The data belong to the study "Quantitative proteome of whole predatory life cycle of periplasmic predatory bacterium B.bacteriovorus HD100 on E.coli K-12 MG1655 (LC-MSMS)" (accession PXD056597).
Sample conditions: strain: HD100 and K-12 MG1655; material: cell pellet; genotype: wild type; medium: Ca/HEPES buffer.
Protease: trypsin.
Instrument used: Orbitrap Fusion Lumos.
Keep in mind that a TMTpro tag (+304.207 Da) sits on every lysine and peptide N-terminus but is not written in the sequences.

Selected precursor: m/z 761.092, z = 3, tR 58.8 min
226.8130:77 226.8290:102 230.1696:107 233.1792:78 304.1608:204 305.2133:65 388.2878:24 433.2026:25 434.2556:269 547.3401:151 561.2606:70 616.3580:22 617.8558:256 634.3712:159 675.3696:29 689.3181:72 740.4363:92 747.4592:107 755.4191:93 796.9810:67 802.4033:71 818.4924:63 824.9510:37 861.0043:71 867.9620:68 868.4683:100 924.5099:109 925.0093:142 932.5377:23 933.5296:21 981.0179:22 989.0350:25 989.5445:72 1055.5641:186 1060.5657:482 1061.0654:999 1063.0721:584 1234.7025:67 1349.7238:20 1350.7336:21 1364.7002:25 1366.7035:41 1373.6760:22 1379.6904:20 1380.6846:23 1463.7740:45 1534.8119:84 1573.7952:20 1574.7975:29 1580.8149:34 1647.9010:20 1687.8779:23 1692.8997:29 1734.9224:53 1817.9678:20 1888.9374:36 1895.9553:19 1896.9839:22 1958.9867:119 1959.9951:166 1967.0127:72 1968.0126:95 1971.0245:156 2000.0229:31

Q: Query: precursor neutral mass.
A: 2280.254 Da, i.e. (m/z − 1.00728) × 3.

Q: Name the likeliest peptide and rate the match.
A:
* EISIANDKLQQEER [99%]

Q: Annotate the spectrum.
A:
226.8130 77 ?
226.8290 102 ?
230.1696 107 ?
233.1792 78 ?
304.1608 204 y2
305.2133 65 tag ion
388.2878 24 ?
433.2026 25 y3
434.2556 269 b1
547.3401 151 b2
561.2606 70 y4
616.3580 22 b3-H2O
617.8558 256 y7^2+
634.3712 159 b3
675.3696 29 y8^2+
689.3181 72 y5
740.4363 92 b8^2+
747.4592 107 b4
755.4191 93 p-NH3^3+
796.9810 67 b9^2+
802.4033 71 y6
818.4924 63 b5
824.9510 37 ?
861.0043 71 b10^2+
867.9620 68 y12^2+
868.4683 100 y12^2+ isotope
924.5099 109 y13^2+
925.0093 142 y13^2+ isotope
932.5377 23 b6
933.5296 21 ?
981.0179 22 ?
989.0350 25 ?
989.5445 72 ?
1055.5641 186 ?
1060.5657 482 ?
1061.0654 999 ?
1063.0721 584 ?
1234.7025 67 y7
1349.7238 20 y8
1350.7336 21 y8 isotope
1364.7002 25 ?
1366.7035 41 ?
1373.6760 22 ?
1379.6904 20 ?
1380.6846 23 ?
1463.7740 45 y9
1534.8119 84 y10
1573.7952 20 ?
1574.7975 29 ?
1580.8149 34 ?
1647.9010 20 y11
1687.8779 23 ?
1692.8997 29 ?
1734.9224 53 y12
1817.9678 20 ?
1888.9374 36 ?
1895.9553 19 ?
1896.9839 22 ?
1958.9867 119 ?
1959.9951 166 ?
1967.0127 72 ?
1968.0126 95 ?
1971.0245 156 ?
2000.0229 31 ?

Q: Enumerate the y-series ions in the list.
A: y2, y3, y4, y5, y6, y7, y8, y9, y10, y11, y12 and y13.